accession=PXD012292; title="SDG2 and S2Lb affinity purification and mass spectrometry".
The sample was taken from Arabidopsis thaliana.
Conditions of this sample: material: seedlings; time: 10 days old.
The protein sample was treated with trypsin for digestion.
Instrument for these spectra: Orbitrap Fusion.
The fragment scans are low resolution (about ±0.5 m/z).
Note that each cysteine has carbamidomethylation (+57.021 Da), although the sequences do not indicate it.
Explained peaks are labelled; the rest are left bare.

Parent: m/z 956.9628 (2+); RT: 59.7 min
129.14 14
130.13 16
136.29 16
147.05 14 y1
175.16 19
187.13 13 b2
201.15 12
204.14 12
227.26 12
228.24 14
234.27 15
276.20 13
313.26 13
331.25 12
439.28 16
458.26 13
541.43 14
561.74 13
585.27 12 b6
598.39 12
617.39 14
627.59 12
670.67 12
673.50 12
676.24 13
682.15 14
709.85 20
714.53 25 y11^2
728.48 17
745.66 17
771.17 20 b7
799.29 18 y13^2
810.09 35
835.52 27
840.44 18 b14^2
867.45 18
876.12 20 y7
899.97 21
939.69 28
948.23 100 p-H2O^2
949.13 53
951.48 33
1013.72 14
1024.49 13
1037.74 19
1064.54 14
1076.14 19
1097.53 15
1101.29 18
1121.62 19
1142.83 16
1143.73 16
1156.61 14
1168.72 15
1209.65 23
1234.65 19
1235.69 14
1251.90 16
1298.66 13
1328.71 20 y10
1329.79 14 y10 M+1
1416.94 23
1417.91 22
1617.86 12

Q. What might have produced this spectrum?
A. EGEGLVWEHVQQTWSK
Confidence: firm, 99%

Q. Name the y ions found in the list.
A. y1, y7, y10, y11 and y13.

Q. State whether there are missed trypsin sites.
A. The peptide contains none.